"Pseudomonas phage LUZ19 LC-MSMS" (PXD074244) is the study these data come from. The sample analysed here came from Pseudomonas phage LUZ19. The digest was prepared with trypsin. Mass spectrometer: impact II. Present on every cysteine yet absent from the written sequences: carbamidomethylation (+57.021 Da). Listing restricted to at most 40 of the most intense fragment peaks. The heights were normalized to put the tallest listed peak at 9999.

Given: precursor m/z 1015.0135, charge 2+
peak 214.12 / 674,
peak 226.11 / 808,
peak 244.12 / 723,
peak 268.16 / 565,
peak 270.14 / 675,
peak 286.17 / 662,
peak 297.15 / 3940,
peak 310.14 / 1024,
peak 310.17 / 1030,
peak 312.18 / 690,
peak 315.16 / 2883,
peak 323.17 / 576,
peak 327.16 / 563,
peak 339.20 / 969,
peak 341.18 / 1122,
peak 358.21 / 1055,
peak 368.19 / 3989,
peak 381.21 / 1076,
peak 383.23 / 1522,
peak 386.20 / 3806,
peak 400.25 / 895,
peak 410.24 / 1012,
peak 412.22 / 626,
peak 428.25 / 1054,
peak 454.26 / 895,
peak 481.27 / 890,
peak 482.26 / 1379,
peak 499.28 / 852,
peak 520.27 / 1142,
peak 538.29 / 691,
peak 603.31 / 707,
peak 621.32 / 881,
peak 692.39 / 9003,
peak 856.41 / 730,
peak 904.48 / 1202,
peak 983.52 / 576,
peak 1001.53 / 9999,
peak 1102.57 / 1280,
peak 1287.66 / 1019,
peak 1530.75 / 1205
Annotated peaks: 1001.53 is y9 | 692.39 is y6 | 368.19 is b5-H2O | 297.15 is b4-H2O | 386.20 is b5 | 315.16 is b4 | 383.23 is internal-PLTA | 482.26 is y4 | 1102.57 is y10 | 1530.75 is y16 | 904.48 is y8 | 520.27 is internal-PPDPL | 381.21 is y3 | 358.21 is a5 | 310.17 is y2 | 310.14 is internal-PPD | 1287.66 is y13 | 481.27 is b6-H2O | 621.32 is internal-PPDPLT | 499.28 is b6 | 856.41 is b11 | 538.29 is b7-H2O | 214.12 is b3 | 983.52 is y9-H2O | 327.16 is internal-GATP
Peptide call: AAATALGGEGGATPPDPLTAYK, probability 0.99
Chemical formula: C89H141N23O31
Calculated monoisotopic mass: 2028.0164 Da
Mass error: -1.9 ppm
Share of listed intensity explained: 81%
Protein: Phage particle protein (gp47, A9J7E3)
Observed mass: 2028.012 Da
Order taken from the database: G7-E9, P15-D16, P17-L18, Y21-K22